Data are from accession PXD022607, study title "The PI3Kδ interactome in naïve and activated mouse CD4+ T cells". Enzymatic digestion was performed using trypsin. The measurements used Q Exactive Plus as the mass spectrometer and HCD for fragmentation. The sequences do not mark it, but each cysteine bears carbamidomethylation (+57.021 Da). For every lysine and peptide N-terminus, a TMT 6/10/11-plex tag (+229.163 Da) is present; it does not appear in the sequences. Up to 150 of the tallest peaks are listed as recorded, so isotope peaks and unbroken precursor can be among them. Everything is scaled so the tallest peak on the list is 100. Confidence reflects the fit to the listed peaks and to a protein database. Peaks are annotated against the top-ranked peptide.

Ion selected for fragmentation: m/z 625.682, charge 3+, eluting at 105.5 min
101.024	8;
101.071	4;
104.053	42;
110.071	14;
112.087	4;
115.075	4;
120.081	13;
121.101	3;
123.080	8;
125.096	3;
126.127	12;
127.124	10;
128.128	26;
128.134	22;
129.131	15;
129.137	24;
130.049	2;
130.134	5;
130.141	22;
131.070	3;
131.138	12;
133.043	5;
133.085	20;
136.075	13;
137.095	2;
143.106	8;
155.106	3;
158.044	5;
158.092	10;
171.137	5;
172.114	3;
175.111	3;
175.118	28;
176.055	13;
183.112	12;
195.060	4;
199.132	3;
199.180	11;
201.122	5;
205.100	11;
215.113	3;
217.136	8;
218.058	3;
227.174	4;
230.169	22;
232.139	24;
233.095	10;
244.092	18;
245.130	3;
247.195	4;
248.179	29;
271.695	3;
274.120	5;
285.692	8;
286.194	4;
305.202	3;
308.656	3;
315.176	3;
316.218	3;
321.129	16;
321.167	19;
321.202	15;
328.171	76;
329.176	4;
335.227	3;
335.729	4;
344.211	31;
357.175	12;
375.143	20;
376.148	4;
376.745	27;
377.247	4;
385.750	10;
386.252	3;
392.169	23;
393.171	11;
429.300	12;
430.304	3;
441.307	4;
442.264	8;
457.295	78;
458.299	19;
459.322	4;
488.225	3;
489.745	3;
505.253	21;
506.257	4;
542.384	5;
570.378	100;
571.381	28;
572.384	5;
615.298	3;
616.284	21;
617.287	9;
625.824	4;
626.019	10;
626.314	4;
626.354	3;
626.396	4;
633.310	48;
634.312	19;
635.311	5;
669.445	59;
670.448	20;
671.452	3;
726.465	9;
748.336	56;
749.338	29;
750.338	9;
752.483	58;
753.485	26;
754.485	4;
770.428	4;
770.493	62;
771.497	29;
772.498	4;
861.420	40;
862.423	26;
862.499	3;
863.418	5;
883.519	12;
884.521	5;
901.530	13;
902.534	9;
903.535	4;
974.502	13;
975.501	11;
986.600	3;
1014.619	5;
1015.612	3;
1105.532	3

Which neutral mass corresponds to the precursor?
1874.024 Da, i.e. (m/z − 1.00728) × 3.

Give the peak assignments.
- 175.118: y_1
- 232.139: y_2
- 392.169: y_3
- 505.253: y_4
- 633.310: y_5
- 748.336: y_6
- 861.420: y_7
- 974.502: y_8
- 344.211: b_1
- 457.295: b_2
- 570.378: b_3
- 669.445: b_4
- 770.493: b_5
- 901.530: b_6
- 1014.619: b_7
- 158.092: y_1-NH3
- 215.113: y_2-NH3
- 375.143: y_3-NH3
- 488.225: y_4-NH3
- 616.284: y_5-NH3
- 752.483: b_5-H2O
- 883.519: b_6-H2O
- 316.218: a_1
- 429.300: a_2
- 542.384: a_3
- 183.112: VT-H2O internal
- 199.180: LL-CO internal
- 201.122: VT internal
- 205.100: TM-CO internal
- 217.136: ML-CO internal
- 218.058: CG internal
- 227.174: LL internal
- 233.095: TM internal
- 244.092: DQ internal
- 245.130: ML internal
- 274.120: LC internal
- 357.175: IDQ internal
- 101.071: imm Q
- 104.053: imm M
- 112.087: imm R-NH3
- 133.043: imm C(cam)
- 230.169: intact tag
- 126.127: reporter ion
- 127.124: reporter ion
- 128.128: reporter ion
- 128.134: reporter ion
- 129.131: reporter ion
- 129.137: reporter ion
- 130.134: reporter ion
- 130.141: reporter ion
- 131.138: reporter ion
- 376.148: y_3-NH3+i
- 393.171: y_3+i
- 430.304: a_2+i
- 458.299: b_2+i
- 506.257: y_4+i
- 571.381: b_3+i
- 572.384: b_3+2i
- 617.287: y_5-NH3+i
- 634.312: y_5+i
- 635.311: y_5+2i
- 670.448: b_4+i
- 671.452: b_4+2i
- 749.338: y_6+i
- 750.338: y_6+2i
- 753.485: b_5-H2O+i
- 754.485: b_5-H2O+2i
- 771.497: b_5+i
- 772.498: b_5+2i
- 862.423: y_7+i
- 884.521: b_6-H2O+i
- 902.534: b_6+i
- 903.535: b_6+2i
- 975.501: y_8+i

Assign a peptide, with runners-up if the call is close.
NLLVTMLIDQLCGR
Assignment confidence: 99%

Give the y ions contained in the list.
y1, y2, y3, y4, y5, y6, y7 and y8.